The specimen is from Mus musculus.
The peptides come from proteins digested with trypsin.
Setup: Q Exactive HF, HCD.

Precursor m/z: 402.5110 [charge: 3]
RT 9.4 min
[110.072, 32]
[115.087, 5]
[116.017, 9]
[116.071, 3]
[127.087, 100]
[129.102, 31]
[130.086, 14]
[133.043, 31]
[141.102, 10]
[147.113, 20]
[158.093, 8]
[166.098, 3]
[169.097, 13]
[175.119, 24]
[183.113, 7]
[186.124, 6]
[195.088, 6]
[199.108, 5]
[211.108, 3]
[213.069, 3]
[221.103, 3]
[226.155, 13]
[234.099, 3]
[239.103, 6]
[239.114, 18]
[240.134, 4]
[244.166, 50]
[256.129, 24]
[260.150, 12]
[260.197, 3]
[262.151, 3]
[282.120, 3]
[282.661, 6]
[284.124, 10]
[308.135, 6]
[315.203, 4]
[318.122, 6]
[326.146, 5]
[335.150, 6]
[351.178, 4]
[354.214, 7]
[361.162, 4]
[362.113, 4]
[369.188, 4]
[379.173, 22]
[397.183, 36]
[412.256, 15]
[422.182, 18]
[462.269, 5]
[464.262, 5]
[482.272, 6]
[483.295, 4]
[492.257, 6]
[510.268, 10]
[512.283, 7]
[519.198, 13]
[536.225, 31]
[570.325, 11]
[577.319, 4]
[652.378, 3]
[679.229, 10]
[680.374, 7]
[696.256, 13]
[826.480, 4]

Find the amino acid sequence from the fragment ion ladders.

The precursor sits at m/z 402.5110 with charge 3+, so the neutral mass is 1204.511 Da.

Starting from water plus a proton (19.018), the y series reads from the C-terminus:
y1 175.119: +156.101 = R
y2 335.150: +160.031 = C(+57.02)
y3 422.182: +87.032 = S
y4 536.225: +114.043 = N
y5 696.256: +160.031 = C(+57.02)
MH+ minus the last y ion: 509.26 = a stretch of undetermined residues

Starting from a proton (1.007), the b series reads from the N-terminus:
b2 239.114: +238.107 = a gap consistent with H + T
b3 326.146: +87.032 = S
b4 397.183: +71.037 = A
b5 510.268: +113.085 = L/I

Reading, N- to C-terminus: <238.107>SALC(cam)NSC(cam)R (unresolved stretches are given as masses). Leu and Ile weigh the same, so both are written L.

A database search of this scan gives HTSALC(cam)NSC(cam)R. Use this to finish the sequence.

238.107 = HT (calculated 238.107)
The peptide's calculated mass is 1204.508 Da.

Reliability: 99%
Fragment ions:
  110.072 immonium H
  133.043 immonium C(cam)
  158.093 y1-NH3
  175.119 y1
  221.103 b2-H2O
  239.114 b2
  308.135 b3-H2O
  318.122 y2-NH3
  326.146 b3
  335.150 y2
  362.113 int C(cam)NS
  369.188 a4
  379.173 b4-H2O
  397.183 b4
  422.182 y3
  482.272 a5
  492.257 b5-H2O
  510.268 b5
  519.198 y4-NH3
  536.225 y4
  679.229 y5-NH3
  696.256 y5